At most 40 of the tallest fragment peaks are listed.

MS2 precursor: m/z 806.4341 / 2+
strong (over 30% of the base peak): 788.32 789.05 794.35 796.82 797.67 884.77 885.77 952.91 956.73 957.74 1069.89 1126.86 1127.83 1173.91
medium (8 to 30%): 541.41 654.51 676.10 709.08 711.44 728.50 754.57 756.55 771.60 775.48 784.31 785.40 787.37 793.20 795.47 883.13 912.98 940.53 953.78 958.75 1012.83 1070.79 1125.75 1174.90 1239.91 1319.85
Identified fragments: 884.77 [y8] | 1012.83 [y9] | 1069.89 [y10] | 1126.86 [y11] | 1239.91 [y12] | 728.50 [b7] | 711.44 [b7-NH3] | 797.67 [prec-H2O++] | 885.77 [y8 iso1] | 1070.79 [y10 iso1] | 1127.83 [y11 iso1]
Sequence: NEELGGQPIDVTVLK - fairly confident, 90%
Modifications: none | Monoisotopic mass: 1610.8516 Da | Error: +1.3 ppm | Matched intensity: 36% | Order not fixed by the main ion series: N1-E3, P8-K15

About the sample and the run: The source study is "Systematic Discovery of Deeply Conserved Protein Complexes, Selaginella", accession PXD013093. Origin (species): Selaginella moellendorffii. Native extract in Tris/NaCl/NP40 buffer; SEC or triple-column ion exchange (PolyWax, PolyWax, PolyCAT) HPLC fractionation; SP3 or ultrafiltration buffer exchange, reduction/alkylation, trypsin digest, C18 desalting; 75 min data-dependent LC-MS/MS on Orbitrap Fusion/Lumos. The sample: run type: fraction series; material: green tissue; extract: native protein extract, size exclusion chromatography; fraction: SEC fraction 12. The protease used was trypsin. The measurements were made on Orbitrap Fusion Lumos. Fragments were measured at unit resolution, so match them within 0.5 m/z.